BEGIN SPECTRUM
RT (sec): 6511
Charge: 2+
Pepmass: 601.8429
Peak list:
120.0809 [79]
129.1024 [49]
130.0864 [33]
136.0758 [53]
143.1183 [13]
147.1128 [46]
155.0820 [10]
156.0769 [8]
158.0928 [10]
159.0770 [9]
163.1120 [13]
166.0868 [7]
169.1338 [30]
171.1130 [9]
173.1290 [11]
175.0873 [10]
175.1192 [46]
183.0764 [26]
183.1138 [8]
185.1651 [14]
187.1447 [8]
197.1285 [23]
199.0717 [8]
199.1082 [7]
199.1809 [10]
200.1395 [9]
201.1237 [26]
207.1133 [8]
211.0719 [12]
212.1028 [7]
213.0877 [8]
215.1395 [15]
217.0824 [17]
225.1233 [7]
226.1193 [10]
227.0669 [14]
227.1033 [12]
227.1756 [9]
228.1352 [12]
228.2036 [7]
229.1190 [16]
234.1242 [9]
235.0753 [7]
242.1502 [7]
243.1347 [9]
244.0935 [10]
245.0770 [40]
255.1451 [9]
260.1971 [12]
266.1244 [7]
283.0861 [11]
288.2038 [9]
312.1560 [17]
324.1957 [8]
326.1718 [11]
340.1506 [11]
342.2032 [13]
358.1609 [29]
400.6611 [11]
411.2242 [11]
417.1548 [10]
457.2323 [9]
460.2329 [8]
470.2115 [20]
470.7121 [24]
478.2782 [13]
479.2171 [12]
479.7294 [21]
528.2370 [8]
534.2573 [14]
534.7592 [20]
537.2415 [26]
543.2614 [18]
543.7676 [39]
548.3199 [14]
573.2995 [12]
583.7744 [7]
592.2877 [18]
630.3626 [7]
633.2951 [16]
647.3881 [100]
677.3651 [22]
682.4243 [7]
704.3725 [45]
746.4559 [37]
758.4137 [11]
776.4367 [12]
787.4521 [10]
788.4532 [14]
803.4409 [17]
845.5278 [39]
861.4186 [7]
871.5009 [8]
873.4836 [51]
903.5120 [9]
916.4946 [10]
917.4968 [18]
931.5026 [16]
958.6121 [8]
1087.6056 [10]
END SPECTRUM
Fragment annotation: 175.1192 y1 +R, 288.2038 y2 +L, 647.3881 y5 +PVY, 324.1957 y5++, 746.4559 y6 +V, 845.5278 y7 +V, 958.6121 y8 +I, 245.0770 b2 +ED, 358.1609 b3 +I, 457.2323 b4 +V, 158.0928 y1-NH3, 630.3626 y5-NH3, 227.0669 b2-H2O, 340.1506 b3-H2O, 217.0824 a2, 136.0758 imm Y
Ranking: {"EDIVVPVYLR": "99%"}
Mods: none
Precursor mass error: +0.5 ppm
Matched intensity: 25%
Backbone bonds with an ion: 6 of 9
Protein match: Ubiquitin carboxyl-terminal hydrolase 11 (USP11, P51784)
Location: 586-595
Species: Homo sapiens
Neutral mass: 1201.671 Da

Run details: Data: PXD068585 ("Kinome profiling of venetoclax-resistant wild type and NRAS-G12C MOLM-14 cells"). Sample: Homo sapiens. Digested with trypsin. Acquisition: HCD on Q Exactive HF.